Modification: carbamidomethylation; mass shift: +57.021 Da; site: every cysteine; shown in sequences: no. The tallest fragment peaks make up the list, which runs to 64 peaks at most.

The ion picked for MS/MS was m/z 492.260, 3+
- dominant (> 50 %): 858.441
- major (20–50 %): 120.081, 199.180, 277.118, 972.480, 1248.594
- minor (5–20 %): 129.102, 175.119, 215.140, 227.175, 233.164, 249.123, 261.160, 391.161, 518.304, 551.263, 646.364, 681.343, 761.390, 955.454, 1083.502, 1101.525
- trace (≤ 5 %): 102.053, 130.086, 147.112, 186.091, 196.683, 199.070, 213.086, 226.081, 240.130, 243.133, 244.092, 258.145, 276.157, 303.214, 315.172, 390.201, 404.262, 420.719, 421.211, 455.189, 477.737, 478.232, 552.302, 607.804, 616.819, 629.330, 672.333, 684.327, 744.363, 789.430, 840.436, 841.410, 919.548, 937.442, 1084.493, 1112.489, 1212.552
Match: ILFENPDQNTKR - 0.99
Modifications: none
Elemental formula: C64H103N19O21
Theoretical neutral mass: 1473.7576 Da
Matched intensity: 87%
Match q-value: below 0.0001
Source protein: 26S proteasome regulatory subunit 4 homolog (SMACR_03926, A0A8S8ZW13)
Position in protein: 370-381
Organism: Sordaria macrospora
Peak annotations: 858.44: y7; 199.18: a2; 972.48: y8; 120.08: Imm-F; 277.12: int(FE); 1248.59: y10; 249.12: int(FE-CO); 646.36: y5; 227.18: b2; 233.16: int(LF-CO); 761.39: y6; 175.12: y1; 1101.53: y9; 391.16: int(FEN); 955.45: y8-NH3; 681.34: y11 2+; 261.16: int(LF); 518.30: y4; 551.26: y9 2+; 478.23: y8-NH3 2+; 841.41: y7-NH3; 244.09: int(EN); 226.08: int(EN-H2O); 213.09: int(PD); 315.17: y5-NH3 2+; 421.21: y7-NH3 2+; 404.26: y3; 420.72: y7-H2O 2+; 629.33: y5-NH3; 744.36: y6-NH3; 840.44: y7-H2O; 684.33: int(PDQNTK); 1084.49: y9-NH3; 455.19: int(NPDQ); 672.33: y11-H2O 2+; 390.20: int(LFE); 303.21: y2; 477.74: y8-H2O 2+

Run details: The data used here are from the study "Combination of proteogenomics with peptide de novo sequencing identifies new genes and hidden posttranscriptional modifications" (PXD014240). Sample source (organism): Sordaria macrospora. Conditions of this sample: strain: R19027 (wild type); genotype: wild type; genome: PRJNA391581; material: mycelium; time: 7 days; medium: BMM liquid medium; method: trypsin digestion, pH 8. Digestion of the proteins employed trypsin.